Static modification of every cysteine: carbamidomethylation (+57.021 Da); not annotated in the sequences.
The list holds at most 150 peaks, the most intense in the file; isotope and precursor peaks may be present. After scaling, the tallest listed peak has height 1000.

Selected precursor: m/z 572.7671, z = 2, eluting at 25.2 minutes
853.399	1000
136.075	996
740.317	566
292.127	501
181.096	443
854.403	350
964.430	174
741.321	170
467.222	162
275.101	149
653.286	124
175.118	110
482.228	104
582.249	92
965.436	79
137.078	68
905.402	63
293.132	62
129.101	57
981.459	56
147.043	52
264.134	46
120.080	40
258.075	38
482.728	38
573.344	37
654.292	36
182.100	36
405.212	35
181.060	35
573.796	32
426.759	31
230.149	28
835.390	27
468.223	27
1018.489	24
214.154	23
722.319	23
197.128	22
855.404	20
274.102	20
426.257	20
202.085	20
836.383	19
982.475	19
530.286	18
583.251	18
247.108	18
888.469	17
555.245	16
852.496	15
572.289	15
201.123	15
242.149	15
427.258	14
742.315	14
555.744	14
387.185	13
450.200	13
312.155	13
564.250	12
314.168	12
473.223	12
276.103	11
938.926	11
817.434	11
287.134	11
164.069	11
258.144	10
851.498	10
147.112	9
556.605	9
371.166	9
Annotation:
mz,ion
175.118,y1
467.222,y3
582.249,y4
653.286,y5
740.317,y6
853.399,y7
981.459,y8
292.127,b2
405.212,b3
287.134,y2-NH3
450.200,y3-NH3
835.390,y7-H2O
964.430,y8-NH3
482.228,y8-H2O++
275.101,b2-NH3
264.134,a2
564.250,precursor-NH3++
201.123,internal LS
214.154,internal QL-CO
242.149,internal QL
274.102,internal SAD
387.185,internal LSAD
136.075,imm Y
137.078,imm Y isotope
276.103,b2-NH3 isotope
293.132,b2 isotope
468.223,y3 isotope
482.728,y8-H2O++ isotope
583.251,y4 isotope
654.292,y5 isotope
741.321,y6 isotope
854.403,y7 isotope
855.404,y7 2nd isotope
965.436,y8-NH3 isotope
Match: YQLSADYER
Estimated probability: 99%
PTMs: none; Formula: C50H73N13O18; Theoretical neutral mass: 1143.5197 Da; Cleavages seen: 7 of 8; Species: Caenorhabditis elegans; Measured neutral mass: 1143.520 Da

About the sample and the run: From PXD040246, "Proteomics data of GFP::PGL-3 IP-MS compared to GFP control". The sample was sourced from Caenorhabditis elegans. Experimental condition: material: embryos; treatment: heat stress (26 °C); extract: GFP-Trap immunoprecipitation. The peptides come from proteins digested with trypsin. Mass spectrometer: Orbitrap Exploris 480. Fragmentation method: HCD.